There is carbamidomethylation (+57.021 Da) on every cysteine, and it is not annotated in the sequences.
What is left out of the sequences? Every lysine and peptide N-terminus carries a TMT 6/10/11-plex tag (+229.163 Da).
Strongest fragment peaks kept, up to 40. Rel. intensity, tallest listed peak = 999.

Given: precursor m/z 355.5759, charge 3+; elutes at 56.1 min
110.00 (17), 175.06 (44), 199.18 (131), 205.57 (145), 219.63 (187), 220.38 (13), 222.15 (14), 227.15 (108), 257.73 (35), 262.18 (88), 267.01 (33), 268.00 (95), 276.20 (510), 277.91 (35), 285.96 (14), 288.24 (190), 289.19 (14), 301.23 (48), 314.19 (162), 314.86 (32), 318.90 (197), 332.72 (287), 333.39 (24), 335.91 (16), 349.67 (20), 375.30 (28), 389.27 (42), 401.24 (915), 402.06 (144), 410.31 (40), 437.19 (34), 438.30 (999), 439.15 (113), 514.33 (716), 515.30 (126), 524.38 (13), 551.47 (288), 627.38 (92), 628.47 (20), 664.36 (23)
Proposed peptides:
1. AHLLILR - very high
Mods: only the fixed ones; Chemical formula: C47[13C]4H90N13[15N]O10; Theoretical neutral mass: 1063.7069 Da; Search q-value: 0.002; Species: Homo sapiens; Specificity: one end was not made by the enzyme
Fragment annotation:
110.00 17 ?
175.06 44 y(1)
199.18 131 ?
205.57 145 ?
219.63 187 b(2) 2+
220.38 13 ?
222.15 14 ?
227.15 108 ?
257.73 35 y(4) 2+
262.18 88 ?
267.01 33 ?
268.00 95 ?
276.20 510 b(3) 2+
277.91 35 ?
285.96 14 ?
288.24 190 y(2)
289.19 14 ?
301.23 48 b(1)
314.19 162 y(5) 2+
314.86 32 ?
318.90 197 ?
332.72 287 b(4) 2+
333.39 24 ?
335.91 16 ?
349.67 20 ?
375.30 28 ?
389.27 42 b(5) 2+
401.24 915 y(3)
402.06 144 y(3) M+1
410.31 40 a(2)
437.19 34 ?
438.30 999 b(2)
439.15 113 b(2) M+1
514.33 716 y(4)
515.30 126 y(4) M+1
524.38 13 ?
551.47 288 b(3)
627.38 92 y(5)
628.47 20 y(5) M+1
664.36 23 b(4)

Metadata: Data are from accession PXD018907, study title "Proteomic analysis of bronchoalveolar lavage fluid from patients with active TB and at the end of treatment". The specimen is from Homo sapiens. Experimental condition: material: bronchoalveolar lavage fluid supernatant; mixed groups: active TB pretreatment and end of treatment in one TMT set; extract: albumin and IgG depleted, C18 StageTip fractionated peptides; fraction: fraction 10. The enzyme used for digestion was trypsin. Fragmentation: CID; instrument: Orbitrap Fusion Lumos. Fragment tolerance: 0.5 m/z.